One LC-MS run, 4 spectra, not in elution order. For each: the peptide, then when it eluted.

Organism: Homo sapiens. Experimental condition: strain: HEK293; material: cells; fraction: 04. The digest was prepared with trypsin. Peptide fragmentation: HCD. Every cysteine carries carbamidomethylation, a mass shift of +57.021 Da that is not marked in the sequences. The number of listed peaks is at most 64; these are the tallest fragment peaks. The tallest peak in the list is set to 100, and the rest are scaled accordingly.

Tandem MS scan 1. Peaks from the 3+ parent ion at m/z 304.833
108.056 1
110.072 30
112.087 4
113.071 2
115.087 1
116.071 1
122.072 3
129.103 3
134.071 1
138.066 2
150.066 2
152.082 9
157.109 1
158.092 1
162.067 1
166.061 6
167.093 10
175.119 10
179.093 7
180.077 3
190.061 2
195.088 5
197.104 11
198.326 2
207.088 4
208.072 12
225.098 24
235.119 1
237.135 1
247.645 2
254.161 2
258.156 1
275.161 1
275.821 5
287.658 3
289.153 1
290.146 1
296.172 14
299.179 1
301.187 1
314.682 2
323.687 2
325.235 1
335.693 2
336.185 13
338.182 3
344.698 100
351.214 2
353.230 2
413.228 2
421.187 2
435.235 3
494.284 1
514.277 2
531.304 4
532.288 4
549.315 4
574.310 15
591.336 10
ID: SHPPRYR
Certainty: 0.99
Also possible: n/a
Interpreted peaks: immonium H at 110.072, immonium R-NH3 at 112.087, y(1)-H2O at 157.109, y(1)-NH3 at 158.092, y(1) at 175.119, a(2) at 197.104, b(2)-H2O at 207.088, b(2) at 225.098, internal HP at 235.119, y(3)++ at 247.645, internal PR at 254.161, y(6)+++ at 275.821, y(4)-NH3++ at 287.658, y(4)++ at 296.172, y(5)-NH3++ at 336.185, y(2) at 338.182, y(5)++ at 344.698, internal PPR at 351.214, y(6)++ at 413.228, y(3) at 494.284, internal PPRY at 514.277, y(4)-NH3 at 574.310, y(4) at 591.336
RT: 5.3 min

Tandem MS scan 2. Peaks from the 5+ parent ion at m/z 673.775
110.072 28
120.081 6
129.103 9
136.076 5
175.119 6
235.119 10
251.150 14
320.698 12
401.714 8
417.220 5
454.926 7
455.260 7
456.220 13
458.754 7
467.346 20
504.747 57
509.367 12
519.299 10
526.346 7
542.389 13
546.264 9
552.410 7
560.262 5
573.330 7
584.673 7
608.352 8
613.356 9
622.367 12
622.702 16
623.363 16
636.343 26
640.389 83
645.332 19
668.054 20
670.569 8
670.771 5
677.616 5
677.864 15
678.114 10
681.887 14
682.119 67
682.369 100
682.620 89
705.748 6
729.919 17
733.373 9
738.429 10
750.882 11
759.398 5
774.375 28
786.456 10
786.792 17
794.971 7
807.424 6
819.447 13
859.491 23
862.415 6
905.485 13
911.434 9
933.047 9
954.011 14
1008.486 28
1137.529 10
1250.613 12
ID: LRVRDPREPKPNPPVLHIIEPHEVEQNR
Certainty: 0.99
Also possible: n/a
Interpreted peaks: immonium H at 110.072, y(1) at 175.119, internal PH at 235.119, internal LH at 251.150, b(5)++ at 320.698, y(3) at 417.220, y(7)++ at 456.220, y(8)++ at 504.747, b(13)+++ at 519.299, y(4) at 546.264, y(9)-H2O++ at 560.262, b(15)+++ at 584.673, internal PREPK at 608.352, b(16)+++ at 622.367, b(16)+++ isotope at 622.702, b(5)-NH3 at 623.363, y(16)+++ at 636.343, b(5) at 640.389, y(5) at 645.332, b(17)+++ at 668.054, b(18)+++ at 705.748, b(12)++ at 729.919, y(12)++ at 750.882, y(6) at 774.375, b(20)+++ at 786.456, b(20)+++ isotope at 786.792, y(13)++ at 807.424, y(15)++ at 905.485, y(7) at 911.434, b(16)++ at 933.047, y(16)++ at 954.011, y(8) at 1008.486, y(9) at 1137.529, y(10) at 1250.613
RT: 40.7 min

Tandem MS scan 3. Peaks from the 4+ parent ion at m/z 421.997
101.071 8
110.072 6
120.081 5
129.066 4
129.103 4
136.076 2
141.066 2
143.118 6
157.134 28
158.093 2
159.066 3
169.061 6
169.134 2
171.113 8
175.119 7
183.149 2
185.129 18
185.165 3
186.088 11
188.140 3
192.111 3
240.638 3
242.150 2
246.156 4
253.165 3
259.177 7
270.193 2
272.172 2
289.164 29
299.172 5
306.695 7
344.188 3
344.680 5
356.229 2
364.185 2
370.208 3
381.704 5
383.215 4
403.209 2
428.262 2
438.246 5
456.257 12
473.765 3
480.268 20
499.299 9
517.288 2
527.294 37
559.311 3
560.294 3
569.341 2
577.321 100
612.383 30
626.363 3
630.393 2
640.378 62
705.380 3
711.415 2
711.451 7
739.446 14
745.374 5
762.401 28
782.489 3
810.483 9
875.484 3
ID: LRGEALVALGQPPHAR
Certainty: 0.99
Also possible: n/a
Interpreted peaks: immonium Q at 101.071, immonium H at 110.072, internal VA-CO at 143.118, internal AL-CO at 157.134, y(1)-NH3 at 158.093, internal VA at 171.113, y(1) at 175.119, internal AL at 185.129, internal GQ at 186.088, y(3)++ at 192.111, y(4)++ at 240.638, internal ALG at 242.150, y(2) at 246.156, b(2)-NH3 at 253.165, b(2) at 270.193, y(5)++ at 289.164, internal LGQ at 299.172, y(6)-NH3++ at 344.680, internal ALGQ at 370.208, y(7)++ at 381.704, y(3) at 383.215, internal PPHA at 403.209, a(4) at 428.262, y(8)++ at 438.246, b(4) at 456.257, y(9)++ at 473.765, y(4) at 480.268, a(5) at 499.299, b(5) at 527.294, y(5)-NH3 at 560.294, y(5) at 577.321, a(6) at 612.383, b(6) at 640.378, y(6) at 705.380, a(7) at 711.451, b(7) at 739.446, y(7)-NH3 at 745.374, y(7) at 762.401, a(8) at 782.489, b(8) at 810.483, y(8) at 875.484
RT: 37.6 min

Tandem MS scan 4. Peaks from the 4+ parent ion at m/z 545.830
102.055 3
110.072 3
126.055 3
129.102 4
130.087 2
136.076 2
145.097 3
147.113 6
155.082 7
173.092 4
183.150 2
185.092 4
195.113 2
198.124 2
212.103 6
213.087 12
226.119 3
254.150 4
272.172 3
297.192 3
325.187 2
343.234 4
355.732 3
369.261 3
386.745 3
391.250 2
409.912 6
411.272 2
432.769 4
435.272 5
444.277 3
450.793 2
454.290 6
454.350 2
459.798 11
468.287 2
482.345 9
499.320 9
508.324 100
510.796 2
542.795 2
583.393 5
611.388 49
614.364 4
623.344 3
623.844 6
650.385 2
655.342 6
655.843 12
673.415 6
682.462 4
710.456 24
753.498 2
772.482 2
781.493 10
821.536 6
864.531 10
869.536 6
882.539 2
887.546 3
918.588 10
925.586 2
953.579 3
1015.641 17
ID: RVLLEVATAPDPPPRPKPVK
Certainty: 0.99
Also possible: n/a
Interpreted peaks: immonium E at 102.055, y(1)-H2O at 129.102, y(1)-NH3 at 130.087, internal AT-CO at 145.097, y(1) at 147.113, internal AT-H2O at 155.082, internal AT at 173.092, internal PD-CO at 185.092, internal PP at 195.113, internal PD at 213.087, b(5)-H2O++ at 297.192, y(3) at 343.234, b(6)++ at 355.732, b(3) at 369.261, b(7)++ at 391.250, y(11)+++ at 409.912, y(7)++ at 411.272, b(8)-H2O++ at 432.769, a(4) at 454.350, y(8)++ at 459.798, b(9)-H2O++ at 468.287, b(4) at 482.345, y(9)++ at 508.324, a(5) at 583.393, b(5) at 611.388, y(11)++ at 614.364, b(12)-NH3++ at 623.344, internal PPPRPK at 673.415, a(6) at 682.462, b(6) at 710.456, a(7) at 753.498, b(7) at 781.493, y(7) at 821.536, b(8)-H2O at 864.531, b(8) at 882.539, y(8) at 918.588, a(9) at 925.586, b(9) at 953.579, y(9) at 1015.641
RT: 37.3 min